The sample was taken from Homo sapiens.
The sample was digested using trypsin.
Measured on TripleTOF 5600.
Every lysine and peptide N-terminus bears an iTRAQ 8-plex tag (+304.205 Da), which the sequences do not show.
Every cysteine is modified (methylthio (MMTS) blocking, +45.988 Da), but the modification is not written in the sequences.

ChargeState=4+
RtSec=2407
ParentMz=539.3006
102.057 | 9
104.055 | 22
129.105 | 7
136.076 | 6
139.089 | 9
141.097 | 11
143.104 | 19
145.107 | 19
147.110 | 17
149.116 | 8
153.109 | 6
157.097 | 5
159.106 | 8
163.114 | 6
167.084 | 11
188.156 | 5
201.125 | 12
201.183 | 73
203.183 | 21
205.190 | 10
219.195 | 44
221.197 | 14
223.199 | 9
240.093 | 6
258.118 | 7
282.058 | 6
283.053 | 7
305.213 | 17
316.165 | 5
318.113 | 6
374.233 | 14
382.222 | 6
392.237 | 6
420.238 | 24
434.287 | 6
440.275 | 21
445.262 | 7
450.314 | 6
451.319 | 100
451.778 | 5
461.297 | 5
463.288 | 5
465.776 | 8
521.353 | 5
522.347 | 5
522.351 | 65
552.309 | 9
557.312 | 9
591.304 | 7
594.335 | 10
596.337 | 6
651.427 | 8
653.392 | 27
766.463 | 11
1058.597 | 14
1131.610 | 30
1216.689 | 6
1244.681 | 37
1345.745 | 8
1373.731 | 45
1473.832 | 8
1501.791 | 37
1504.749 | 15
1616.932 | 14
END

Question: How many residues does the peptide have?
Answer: Peptide length = 14 residues.

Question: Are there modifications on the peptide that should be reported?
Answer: No, none to report.

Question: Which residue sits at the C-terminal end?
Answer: Lysine (K).

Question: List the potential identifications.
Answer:
1. DNGIRPSSLEQMAK (0.99)

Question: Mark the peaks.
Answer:
m/z 451.319: y1
m/z 522.351: y2
m/z 653.392: y3
m/z 420.238: b1
m/z 591.304: b3
m/z 1131.610: b8
m/z 1244.681: b9
m/z 1373.731: b10
m/z 1501.791: b11
m/z 434.287: y1-NH3
m/z 557.312: b8-H2O^2
m/z 1216.689: a9
m/z 1345.745: a10
m/z 104.055: Imm-M
m/z 305.213: cleaved tag